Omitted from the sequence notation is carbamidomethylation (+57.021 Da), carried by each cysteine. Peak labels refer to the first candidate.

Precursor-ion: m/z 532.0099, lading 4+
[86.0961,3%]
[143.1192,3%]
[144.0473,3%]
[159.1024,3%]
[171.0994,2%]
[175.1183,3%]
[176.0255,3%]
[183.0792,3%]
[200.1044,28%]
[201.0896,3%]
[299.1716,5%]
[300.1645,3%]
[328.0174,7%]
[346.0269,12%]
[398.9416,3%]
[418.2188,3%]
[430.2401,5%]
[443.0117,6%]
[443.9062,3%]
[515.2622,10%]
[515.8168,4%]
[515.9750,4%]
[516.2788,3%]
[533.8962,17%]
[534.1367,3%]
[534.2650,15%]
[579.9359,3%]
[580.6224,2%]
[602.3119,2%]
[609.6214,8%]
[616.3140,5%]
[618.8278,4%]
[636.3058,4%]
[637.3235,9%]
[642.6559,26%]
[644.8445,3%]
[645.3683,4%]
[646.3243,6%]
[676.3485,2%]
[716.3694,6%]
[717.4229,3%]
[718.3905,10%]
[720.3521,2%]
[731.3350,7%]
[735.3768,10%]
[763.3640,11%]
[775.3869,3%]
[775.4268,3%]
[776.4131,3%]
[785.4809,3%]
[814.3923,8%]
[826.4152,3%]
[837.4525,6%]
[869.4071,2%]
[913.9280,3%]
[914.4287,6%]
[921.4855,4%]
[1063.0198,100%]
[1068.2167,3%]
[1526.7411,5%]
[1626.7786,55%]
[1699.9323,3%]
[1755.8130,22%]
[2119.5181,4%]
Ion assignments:
y1 +R: 175.1183
y9++: 618.8278
y12++ +SSD: 763.3640
y13 +T: 1626.7786
y14 +E: 1755.8130
y15++ +A: 913.9280
y15+++: 609.6214
y16+++ +V: 642.6559
b2 +AQ: 200.1044
b3 +V: 299.1716
y14-H2O++: 869.4071
b2-NH3: 183.0792
imm L/I: 86.0961
Candidate peptides:
1. AQVAETSSDYDREKLQER (85%)
2. other (15%)
Modifications: none
Formula: C87H141N27O35
Monoisotopic mass: 2124.0083 Da
Error: +1.0 ppm
Intensity explained: 34%
From protein: Chaperonin GroEL (groEL, Q3K7L6)
Position in protein: 351-368
Taxon: Pseudomonas fluorescens
Order not shown by the fragments: A1-Q2, S7-D9, Y10-E17

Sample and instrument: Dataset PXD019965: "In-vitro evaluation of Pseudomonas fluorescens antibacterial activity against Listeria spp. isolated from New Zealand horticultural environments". Sample source (organism): Pseudomonas fluorescens. Sample conditions: material: cells; medium: BHI broth; time: 24 h growth; extract: whole-cell lysate, tryptic digest. The proteins underwent trypsin digestion. Tandem mass spectra were obtained on TripleTOF 6600.